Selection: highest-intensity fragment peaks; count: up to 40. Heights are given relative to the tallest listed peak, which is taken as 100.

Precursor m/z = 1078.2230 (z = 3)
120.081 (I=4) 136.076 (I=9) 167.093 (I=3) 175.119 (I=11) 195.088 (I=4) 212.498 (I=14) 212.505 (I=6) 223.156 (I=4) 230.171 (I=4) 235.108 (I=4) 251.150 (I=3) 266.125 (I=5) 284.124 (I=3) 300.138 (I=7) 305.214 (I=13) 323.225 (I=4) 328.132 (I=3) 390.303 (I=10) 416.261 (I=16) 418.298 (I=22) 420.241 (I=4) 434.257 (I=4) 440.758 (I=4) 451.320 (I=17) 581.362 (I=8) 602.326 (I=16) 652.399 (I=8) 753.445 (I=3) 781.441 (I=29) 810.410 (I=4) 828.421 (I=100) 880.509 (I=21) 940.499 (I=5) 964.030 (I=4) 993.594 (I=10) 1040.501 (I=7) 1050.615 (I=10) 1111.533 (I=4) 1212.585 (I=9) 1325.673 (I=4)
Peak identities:
| m/z | ion |
|---|---|
| 175.119 | y1 |
| 416.261 | y4 |
| 602.326 | y6 |
| 828.421 | y8 |
| 1040.501 | y10 |
| 1111.533 | y11 |
| 1212.585 | y12 |
| 1325.673 | y13 |
| 418.298 | b1 |
| 581.362 | b2 |
| 652.399 | b3 |
| 781.441 | b4 |
| 880.509 | b5 |
| 993.594 | b6 |
| 1050.615 | b7 |
| 810.410 | y8-H2O |
| 390.303 | a1 |
| 753.445 | a4 |
| 167.093 | internal GH-CO |
| 195.088 | internal GH |
| 223.156 | internal HI-CO |
| 235.108 | internal YA |
| 251.150 | internal HI |
| 266.125 | internal AGH |
| 284.124 | internal APD |
| 136.076 | immonium Y |
| 305.214 | whole tag |
Proposed peptide: (+304.21)-IYAEVLGYGLSGDAGHITAPDPEGEGALR
Confidence: 0.99
Formula: C137[13C]7H223N35[15N]2O47
Calculated monoisotopic mass: 3231.6373 Da
Intensity explained: 81%
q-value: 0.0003
Observed mass: 3231.647 Da
Residues whose order the peaks leave open: Y8-H16, P20-D21, P22-E23, G24-E25, G26-L28

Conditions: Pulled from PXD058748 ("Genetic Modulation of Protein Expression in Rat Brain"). The sample was prepared from Rattus norvegicus. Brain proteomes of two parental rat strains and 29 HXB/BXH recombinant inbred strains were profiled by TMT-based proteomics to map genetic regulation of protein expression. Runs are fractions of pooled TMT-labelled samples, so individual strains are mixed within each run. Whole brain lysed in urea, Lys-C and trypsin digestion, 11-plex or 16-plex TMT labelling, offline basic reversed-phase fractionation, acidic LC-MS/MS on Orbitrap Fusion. The sample: material: whole brain. Proteins were cut into peptides with trypsin. Run on Orbitrap Fusion, fragmented with HCD.